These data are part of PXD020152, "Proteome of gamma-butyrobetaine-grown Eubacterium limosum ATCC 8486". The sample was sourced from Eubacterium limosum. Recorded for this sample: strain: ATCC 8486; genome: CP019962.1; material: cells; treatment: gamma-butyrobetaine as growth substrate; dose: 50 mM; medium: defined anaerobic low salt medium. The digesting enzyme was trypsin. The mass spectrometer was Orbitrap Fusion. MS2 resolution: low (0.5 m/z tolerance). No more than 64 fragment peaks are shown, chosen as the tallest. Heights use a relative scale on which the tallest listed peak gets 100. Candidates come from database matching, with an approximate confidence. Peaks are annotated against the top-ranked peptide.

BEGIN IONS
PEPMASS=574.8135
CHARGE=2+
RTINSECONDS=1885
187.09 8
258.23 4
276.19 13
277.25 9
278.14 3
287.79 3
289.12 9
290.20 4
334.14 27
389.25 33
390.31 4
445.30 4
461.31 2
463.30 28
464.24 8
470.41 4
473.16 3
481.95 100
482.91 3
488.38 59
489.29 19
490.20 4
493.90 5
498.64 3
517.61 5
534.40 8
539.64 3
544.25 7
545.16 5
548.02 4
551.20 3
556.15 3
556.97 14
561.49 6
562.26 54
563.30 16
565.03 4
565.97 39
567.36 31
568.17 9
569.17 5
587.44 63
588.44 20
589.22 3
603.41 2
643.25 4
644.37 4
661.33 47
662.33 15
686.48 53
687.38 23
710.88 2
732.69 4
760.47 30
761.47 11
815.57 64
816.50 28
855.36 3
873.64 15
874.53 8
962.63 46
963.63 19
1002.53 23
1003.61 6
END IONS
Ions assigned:
276.19 → y2
389.25 → y3
488.38 → y4
587.44 → y5
686.48 → y6
815.57 → y7
962.63 → y8
481.95 → y8 2+
187.09 → b2
334.14 → b3
463.30 → b4
562.26 → b5
661.33 → b6
760.47 → b7
873.64 → b8
1002.53 → b9
258.23 → y2-H2O
470.41 → y4-H2O
445.30 → b4-H2O
544.25 → b5-H2O
565.97 → precursor-H2O 2+
390.31 → y3 isotope
464.24 → b4 isotope
489.29 → y4 isotope
563.30 → b5 isotope
588.44 → y5 isotope
662.33 → b6 isotope
687.38 → y6 isotope
761.47 → b7 isotope
816.50 → y7 isotope
874.53 → b8 isotope
963.63 → y8 isotope
1003.61 → b9 isotope
Plausible peptides:
1. DAFEVVVLEK, probability 0.99
Monoisotopic mass: 1147.6125 Da | Error: -0.0 ppm | Share of listed intensity explained: 84% | Cleavages seen: 8 of 9 | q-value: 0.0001 | Measured neutral mass: 1147.612 Da | Order not fixed by the main ion series: D1-A2